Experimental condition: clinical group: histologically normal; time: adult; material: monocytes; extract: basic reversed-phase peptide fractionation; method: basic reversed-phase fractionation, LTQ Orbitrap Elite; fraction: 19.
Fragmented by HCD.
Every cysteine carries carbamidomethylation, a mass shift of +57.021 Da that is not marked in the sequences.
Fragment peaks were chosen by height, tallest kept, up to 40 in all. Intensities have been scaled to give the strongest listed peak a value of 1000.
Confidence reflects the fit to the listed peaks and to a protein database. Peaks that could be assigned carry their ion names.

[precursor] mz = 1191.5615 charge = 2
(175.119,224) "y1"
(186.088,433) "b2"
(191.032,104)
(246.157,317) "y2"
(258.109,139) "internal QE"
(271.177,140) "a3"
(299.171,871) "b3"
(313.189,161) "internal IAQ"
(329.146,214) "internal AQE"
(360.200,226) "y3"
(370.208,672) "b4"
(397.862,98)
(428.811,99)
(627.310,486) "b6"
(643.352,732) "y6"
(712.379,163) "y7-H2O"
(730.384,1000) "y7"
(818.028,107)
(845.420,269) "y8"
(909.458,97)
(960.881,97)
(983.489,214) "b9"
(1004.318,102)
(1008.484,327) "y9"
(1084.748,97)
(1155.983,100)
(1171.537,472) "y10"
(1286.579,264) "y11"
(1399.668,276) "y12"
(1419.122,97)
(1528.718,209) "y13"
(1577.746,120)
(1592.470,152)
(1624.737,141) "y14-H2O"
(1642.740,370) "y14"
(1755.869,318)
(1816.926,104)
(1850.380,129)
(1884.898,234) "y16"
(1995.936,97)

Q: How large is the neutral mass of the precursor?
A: With 1.00728 as the proton mass, (m/z − 1.00728) × 2 = 2381.108 Da.

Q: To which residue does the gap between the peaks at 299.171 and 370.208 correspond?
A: Spacing 71.037 -> alanine (A), residue mass 71.037.

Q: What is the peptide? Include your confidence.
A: {"[+43.0058]-AAIAQELNELDYYDSPSVNAR": 0.99}

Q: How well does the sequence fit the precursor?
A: -2.1 ppm, based on a calculated m/z of 1191.5640.

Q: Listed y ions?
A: y1, y2, y3, y6, y7, y8, y9, y10, y11, y12, y13, y14 and y16.

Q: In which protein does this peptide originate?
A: Alpha-actinin-1 (ACTN1, P12814), residues 455 to 475.